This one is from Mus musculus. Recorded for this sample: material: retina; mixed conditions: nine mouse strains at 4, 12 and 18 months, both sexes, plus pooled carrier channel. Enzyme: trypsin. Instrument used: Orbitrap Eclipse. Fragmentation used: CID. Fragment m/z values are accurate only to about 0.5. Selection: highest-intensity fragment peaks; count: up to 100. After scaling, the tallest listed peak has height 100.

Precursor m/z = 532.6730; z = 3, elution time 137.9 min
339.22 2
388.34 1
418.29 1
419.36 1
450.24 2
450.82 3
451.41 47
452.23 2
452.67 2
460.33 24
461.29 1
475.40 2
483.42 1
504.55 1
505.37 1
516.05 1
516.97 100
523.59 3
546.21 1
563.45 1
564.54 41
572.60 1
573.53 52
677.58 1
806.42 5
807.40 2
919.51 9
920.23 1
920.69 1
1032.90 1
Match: (+304.21)-SIWDLLLK(+304.21) (confidence 0.90); or (+304.21)-SLWDILLK(+304.21) (confidence 0.05)
The sequence fits with Ile and with Leu.
Chemical formula: C64[13C]14H128N12[15N]4O18
Residues whose order the peaks leave open: S1-D4
Peak labels under the best match:
339.22  y3^2
451.41  y1
452.23  y1+i
460.33  b5^2
516.97  b6^2
564.54  y2
573.53  b7^2
806.42  b4
807.40  b4+i
919.51  b5